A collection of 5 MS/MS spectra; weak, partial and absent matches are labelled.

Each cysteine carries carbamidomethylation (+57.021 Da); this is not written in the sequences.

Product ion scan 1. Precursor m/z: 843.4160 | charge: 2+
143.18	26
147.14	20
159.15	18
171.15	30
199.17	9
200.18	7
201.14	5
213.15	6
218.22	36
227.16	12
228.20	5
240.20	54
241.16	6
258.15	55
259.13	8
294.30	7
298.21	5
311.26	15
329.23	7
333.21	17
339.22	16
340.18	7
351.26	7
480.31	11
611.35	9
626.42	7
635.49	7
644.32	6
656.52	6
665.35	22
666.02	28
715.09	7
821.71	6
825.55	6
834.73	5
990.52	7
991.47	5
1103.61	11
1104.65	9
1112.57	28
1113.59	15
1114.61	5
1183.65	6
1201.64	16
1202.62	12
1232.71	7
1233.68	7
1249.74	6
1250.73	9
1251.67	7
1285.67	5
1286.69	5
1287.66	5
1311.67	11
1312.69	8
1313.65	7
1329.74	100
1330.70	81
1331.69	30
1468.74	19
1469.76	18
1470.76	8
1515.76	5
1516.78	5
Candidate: no peptide assigned
Observed mass: 1684.817 Da

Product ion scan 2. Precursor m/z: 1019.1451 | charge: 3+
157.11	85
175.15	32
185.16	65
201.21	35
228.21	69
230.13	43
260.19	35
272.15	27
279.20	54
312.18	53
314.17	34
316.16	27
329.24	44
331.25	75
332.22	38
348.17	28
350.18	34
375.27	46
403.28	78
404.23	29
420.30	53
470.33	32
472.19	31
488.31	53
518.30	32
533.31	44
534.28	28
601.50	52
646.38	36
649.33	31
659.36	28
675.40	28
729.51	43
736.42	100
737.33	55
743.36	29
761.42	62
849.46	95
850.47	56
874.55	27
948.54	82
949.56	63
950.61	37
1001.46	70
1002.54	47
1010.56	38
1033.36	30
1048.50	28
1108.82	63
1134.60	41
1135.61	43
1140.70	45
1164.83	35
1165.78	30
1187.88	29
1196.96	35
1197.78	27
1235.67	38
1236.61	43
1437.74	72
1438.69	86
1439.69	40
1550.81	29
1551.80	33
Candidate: ALYDAELSQM(ox)Q(deam)THISDTSVVLSMDNNR
Certainty: 0.35
Not ruled out: ALYDAELSQ(deam)M(ox)QTHISDTSVVLSMDNNR (0.15); ALYDAELSQM(ox)QTHISDTSVVLSMDNNR via the M+1 peak (0.15)
Observed mass: 3054.413 Da
Interpreted peaks (best match):
157.11	85	a2 or y1-H2O
175.15	32	y1
185.16	65	b2
201.21	35	n/a
228.21	69	n/a
230.13	43	n/a
260.19	35	n/a
272.15	27	y2-NH3
279.20	54	n/a
312.18	53	n/a
314.17	34	n/a
316.16	27	y5-H2O++
329.24	44	n/a
331.25	75	n/a
332.22	38	n/a
348.17	28	b3
350.18	34	n/a
375.27	46	n/a
403.28	78	y3
404.23	29	y3 iso1
420.30	53	n/a
470.33	32	n/a
472.19	31	n/a
488.31	53	n/a
518.30	32	y4
533.31	44	n/a
534.28	28	n/a
601.50	52	n/a
646.38	36	n/a
649.33	31	y5
659.36	28	n/a
675.40	28	n/a
729.51	43	n/a
736.42	100	y6
737.33	55	y6 iso1
743.36	29	n/a
761.42	62	n/a
849.46	95	y7
850.47	56	y7 iso1
874.55	27	n/a
948.54	82	y8
949.56	63	y8 iso1
950.61	37	n/a
1001.46	70	n/a
1002.54	47	n/a
1010.56	38	n/a
1033.36	30	y18++
1048.50	28	n/a
1108.82	63	n/a
1134.60	41	y10
1135.61	43	n/a
1140.70	45	y20++
1164.83	35	n/a
1165.78	30	n/a
1187.88	29	n/a
1196.96	35	y21++
1197.78	27	n/a
1235.67	38	y11
1236.61	43	n/a
1437.74	72	y13
1438.69	86	n/a
1439.69	40	n/a
1550.81	29	y14
1551.80	33	y14 iso1

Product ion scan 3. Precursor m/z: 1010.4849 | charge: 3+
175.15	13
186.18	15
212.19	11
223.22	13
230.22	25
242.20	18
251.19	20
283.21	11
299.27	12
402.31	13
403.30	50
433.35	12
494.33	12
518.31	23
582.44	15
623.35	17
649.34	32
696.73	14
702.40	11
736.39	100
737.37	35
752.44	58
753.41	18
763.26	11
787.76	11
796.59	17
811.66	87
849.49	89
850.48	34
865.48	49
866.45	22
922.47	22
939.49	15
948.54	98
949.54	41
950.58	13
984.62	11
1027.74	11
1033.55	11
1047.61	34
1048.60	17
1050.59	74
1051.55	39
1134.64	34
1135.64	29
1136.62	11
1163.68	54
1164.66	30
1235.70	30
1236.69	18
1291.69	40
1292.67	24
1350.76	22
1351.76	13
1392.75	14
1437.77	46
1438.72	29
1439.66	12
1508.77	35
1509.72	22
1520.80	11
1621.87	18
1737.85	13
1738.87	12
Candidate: HLNEEELGQLQTQASDTSVVLSMDNNR via the M+1 peak
Certainty: 0.90
Formula: C123H202N38O49S
Calculated monoisotopic mass: 3027.4204 Da
Observed mass: 3028.433 Da (M+1 peak)
Interpreted peaks:
175.15	13	y1
186.18	15	n/a
212.19	11	n/a
223.22	13	a2
230.22	25	n/a
242.20	18	n/a
251.19	20	b2
283.21	11	n/a
299.27	12	n/a
402.31	13	n/a
403.30	50	y3
433.35	12	b7++
494.33	12	b4
518.31	23	y4
582.44	15	b10++
623.35	17	b5
649.34	32	y5
696.73	14	n/a
702.40	11	n/a
736.39	100	y6
737.37	35	y6 iso1
752.44	58	b6
753.41	18	b6 iso1
763.26	11	n/a
787.76	11	n/a
796.59	17	b14++
811.66	87	n/a
849.49	89	y7
850.48	34	y7 iso1
865.48	49	b7
866.45	22	b7 iso1
922.47	22	b8
939.49	15	n/a
948.54	98	y8
949.54	41	y8 iso1
950.58	13	n/a
984.62	11	n/a
1027.74	11	n/a
1033.55	11	b9-NH3
1047.61	34	y9
1048.60	17	y9 iso1
1050.59	74	b9
1051.55	39	b9 iso1
1134.64	34	y10
1135.64	29	y10 iso1
1136.62	11	n/a
1163.68	54	b10
1164.66	30	b10 iso1
1235.70	30	y11
1236.69	18	y11 iso1
1291.69	40	b11
1292.67	24	b11 iso1
1350.76	22	y12
1351.76	13	y12 iso1
1392.75	14	b12
1437.77	46	y13
1438.72	29	y13 iso1
1439.66	12	n/a
1508.77	35	y14
1509.72	22	y14 iso1
1520.80	11	b13
1621.87	18	n/a
1737.85	13	y16
1738.87	12	y16 iso1

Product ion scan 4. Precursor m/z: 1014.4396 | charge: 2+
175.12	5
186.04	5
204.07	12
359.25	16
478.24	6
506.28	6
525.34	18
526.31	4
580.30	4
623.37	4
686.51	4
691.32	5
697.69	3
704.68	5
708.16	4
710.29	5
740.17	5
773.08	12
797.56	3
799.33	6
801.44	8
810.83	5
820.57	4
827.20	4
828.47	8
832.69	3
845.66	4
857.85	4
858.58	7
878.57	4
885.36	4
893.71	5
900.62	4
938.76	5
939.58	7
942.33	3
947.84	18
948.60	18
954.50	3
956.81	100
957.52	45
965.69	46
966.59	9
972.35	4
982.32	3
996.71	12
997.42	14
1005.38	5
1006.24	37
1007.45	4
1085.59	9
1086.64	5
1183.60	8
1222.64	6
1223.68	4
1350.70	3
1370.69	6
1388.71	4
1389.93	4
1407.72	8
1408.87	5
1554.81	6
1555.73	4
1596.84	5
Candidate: QSLGHGQHGSGSGQSPS(ph)PSR
Certainty: 0.95
Formula: C77H123N30O33P
Calculated monoisotopic mass: 2026.8606 Da
Precursor mass error: +2.0 ppm
From protein: Hornerin (HRNR, Q86YZ3)
Observed mass: 2026.865 Da
Interpreted peaks:
175.12	5	y1
186.04	5	n/a
204.07	12	n/a
359.25	16	y3
478.24	6	n/a
506.28	6	b5-NH3
525.34	18	y5-H3PO4
526.31	4	n/a
580.30	4	b6
623.37	4	y5
686.51	4	n/a
691.32	5	b7-NH3
697.69	3	n/a
704.68	5	n/a
708.16	4	b7
710.29	5	y6
740.17	5	y7-H3PO4
773.08	12	y16-H3PO4++
797.56	3	y8-H3PO4
799.33	6	n/a
801.44	8	y17-H3PO4++
810.83	5	n/a
820.57	4	n/a
827.20	4	n/a
828.47	8	b8-NH3
832.69	3	n/a
845.66	4	n/a
857.85	4	n/a
858.58	7	n/a
878.57	4	n/a
885.36	4	b9-NH3
893.71	5	n/a
900.62	4	n/a
938.76	5	n/a
939.58	7	n/a
942.33	3	n/a
947.84	18	n/a
948.60	18	n/a
954.50	3	n/a
956.81	100	n/a
957.52	45	n/a
965.69	46	p-H3PO4++
966.59	9	n/a
972.35	4	b10-NH3
982.32	3	y9
996.71	12	n/a
997.42	14	n/a
1005.38	5	n/a
1006.24	37	p-NH3++
1007.45	4	n/a
1085.59	9	y12-H3PO4
1086.64	5	y12-H3PO4 iso1
1183.60	8	y12
1222.64	6	y13-H3PO4
1223.68	4	y13-H3PO4 iso1
1350.70	3	y14-H3PO4
1370.69	6	n/a
1388.71	4	b15-NH3
1389.93	4	n/a
1407.72	8	y15-H3PO4
1408.87	5	y15-H3PO4 iso1
1554.81	6	n/a
1555.73	4	n/a
1596.84	5	n/a

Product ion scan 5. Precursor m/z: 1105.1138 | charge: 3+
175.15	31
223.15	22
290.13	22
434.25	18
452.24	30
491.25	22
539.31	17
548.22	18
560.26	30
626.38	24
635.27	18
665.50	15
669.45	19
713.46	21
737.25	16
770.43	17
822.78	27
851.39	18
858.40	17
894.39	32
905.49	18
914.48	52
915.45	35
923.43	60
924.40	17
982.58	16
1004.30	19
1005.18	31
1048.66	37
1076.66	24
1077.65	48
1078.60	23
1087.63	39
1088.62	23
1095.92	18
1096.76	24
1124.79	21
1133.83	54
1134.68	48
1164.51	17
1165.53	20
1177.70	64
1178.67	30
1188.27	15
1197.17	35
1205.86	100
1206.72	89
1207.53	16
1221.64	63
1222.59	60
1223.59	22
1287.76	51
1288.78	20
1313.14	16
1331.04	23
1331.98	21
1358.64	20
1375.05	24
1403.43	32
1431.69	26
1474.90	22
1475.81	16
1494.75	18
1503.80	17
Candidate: no confident match
Observed mass: 3312.320 Da

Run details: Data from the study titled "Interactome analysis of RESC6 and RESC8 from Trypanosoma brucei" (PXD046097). This one is from Trypanosoma brucei. The study asks how the organizer protein RESC14 shapes protein interactions within the RNA editing substrate binding complex in Trypanosoma brucei mitochondria. RESC6 and RESC8 were TurboID-tagged in a RESC14 RNAi background, biotinylated mitochondrial proteins were pulled down with streptavidin, and the parental 29-13 cells served as the negative control. Digestion enzyme: trypsin. Spectra were acquired by HCD fragmentation; the instrument was Orbitrap Fusion Lumos. Fragment m/z values are accurate only to about 0.5.